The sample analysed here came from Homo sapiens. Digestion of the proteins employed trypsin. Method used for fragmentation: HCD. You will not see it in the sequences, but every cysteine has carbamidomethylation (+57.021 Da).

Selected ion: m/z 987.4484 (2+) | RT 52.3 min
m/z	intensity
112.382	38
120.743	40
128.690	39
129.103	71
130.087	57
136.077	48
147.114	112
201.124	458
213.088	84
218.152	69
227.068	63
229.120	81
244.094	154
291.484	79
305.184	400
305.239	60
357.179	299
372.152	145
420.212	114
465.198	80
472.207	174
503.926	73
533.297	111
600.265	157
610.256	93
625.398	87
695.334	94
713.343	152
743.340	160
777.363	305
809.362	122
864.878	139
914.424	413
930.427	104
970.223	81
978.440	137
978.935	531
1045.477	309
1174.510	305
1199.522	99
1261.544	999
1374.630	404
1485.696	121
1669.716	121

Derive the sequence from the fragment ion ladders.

The neutral mass calculated from the precursor m/z 987.4484 and charge 2+ is 1972.882 Da.

The y series goes from the C-terminus, and its starting value is water plus a proton (19.018):
y1 147.114: +128.096 = K
y2 218.152: +71.038 = A
y3 305.184: +87.032 = S
y4 420.212: +115.028 = D
y5 533.297: +113.085 = L/I
y7 777.363: +244.066 = a gap that fits D + E (order open)
y8 914.424: +137.061 = H
y9 1045.477: +131.053 = M
y10 1174.510: +129.033 = E
y11 1261.544: +87.034 = S
y12 1374.630: +113.086 = L/I
Spacing between the final y ion and MH+: 599.26 = an unassigned stretch

Reading from the N-terminal end, the b series starts at a proton (1.007):
b2 229.120: +228.113 = a gap that fits D + L/I, or E + V, or M + P (order open)
b3 357.179: +128.059 = Q
b4 472.207: +115.028 = D
b5 600.265: +128.058 = Q
b ion 1669.716: +1069.451 = an unassigned stretch
From: last b ion; to: whole peptide (MH+ - H2O); difference: 286.16 = an unassigned stretch

Result: [gap 228.113]QDQLSEMH[gap 244.066]LDSAK, incomplete where a mass is shown. Leu and Ile weigh the same, so both are written L.

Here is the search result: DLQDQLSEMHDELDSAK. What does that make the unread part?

228.113: DL, 228.111 by calculation
244.066: DE, 244.070 by calculation
Whole peptide: calculated 1972.868 Da, measured 1972.882.

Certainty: firm, 99%
Peaks accounted for:
147.114,y1
218.152,y2
305.184,y3
420.212,y4
533.297,y5
777.363,y7
914.424,y8
1045.477,y9
1174.510,y10
1261.544,y11
1374.630,y12
809.362,y14^2+
229.120,b2
357.179,b3
472.207,b4
600.265,b5
1669.716,b14
129.103,y1-H2O
130.087,y1-NH3
743.340,y13-NH3^2+
864.878,y15-NH3^2+
695.334,b6-H2O
201.124,a2
978.440,precursor-H2O^2+
978.935,precursor-NH3^2+
244.094,int QD
372.152,int QDQ